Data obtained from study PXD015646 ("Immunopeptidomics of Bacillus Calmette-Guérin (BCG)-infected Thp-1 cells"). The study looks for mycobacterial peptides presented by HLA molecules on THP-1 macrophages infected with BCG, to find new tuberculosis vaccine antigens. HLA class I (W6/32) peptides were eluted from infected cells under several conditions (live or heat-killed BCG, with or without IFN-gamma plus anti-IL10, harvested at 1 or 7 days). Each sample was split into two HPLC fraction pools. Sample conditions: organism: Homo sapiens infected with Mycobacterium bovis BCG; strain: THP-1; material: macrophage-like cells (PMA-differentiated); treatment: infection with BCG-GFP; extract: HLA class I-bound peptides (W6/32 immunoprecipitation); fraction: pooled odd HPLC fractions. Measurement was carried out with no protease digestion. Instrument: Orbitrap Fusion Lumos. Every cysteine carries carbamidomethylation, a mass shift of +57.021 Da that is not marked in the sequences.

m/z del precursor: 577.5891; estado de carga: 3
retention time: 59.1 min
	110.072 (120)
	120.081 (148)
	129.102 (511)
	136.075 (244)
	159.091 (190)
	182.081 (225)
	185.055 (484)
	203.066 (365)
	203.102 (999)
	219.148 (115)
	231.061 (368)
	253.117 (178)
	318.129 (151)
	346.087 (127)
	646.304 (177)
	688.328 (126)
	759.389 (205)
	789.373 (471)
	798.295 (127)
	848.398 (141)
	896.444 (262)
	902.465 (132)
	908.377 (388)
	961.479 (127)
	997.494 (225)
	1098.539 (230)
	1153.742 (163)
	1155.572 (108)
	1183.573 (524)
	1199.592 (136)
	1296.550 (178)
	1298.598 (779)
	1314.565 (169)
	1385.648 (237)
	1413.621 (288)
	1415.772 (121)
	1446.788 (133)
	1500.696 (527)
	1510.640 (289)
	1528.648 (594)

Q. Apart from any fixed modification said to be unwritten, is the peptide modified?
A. No, there is none to report.

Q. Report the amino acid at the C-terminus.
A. S, serine.

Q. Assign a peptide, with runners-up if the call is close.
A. DDDWTHLSSKEVDPS
Conf.: 0.99
Not ruled out: nothing close

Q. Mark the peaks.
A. 203.102 y2, 1528.648 b13, 1500.696 y13, 231.061 b2, 203.066 a2, 1510.640 b13-H2O, 1413.621 b12, 1098.539 y10, 159.091 immonium W, 1296.550 b11-H2O, 1314.565 b11, 318.129 y3, 848.398 y8, 1199.592 y11, 961.479 y9, 346.087 b3, 110.072 immonium H

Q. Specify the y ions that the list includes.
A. y2, y3, y8, y9, y10, y11 and y13.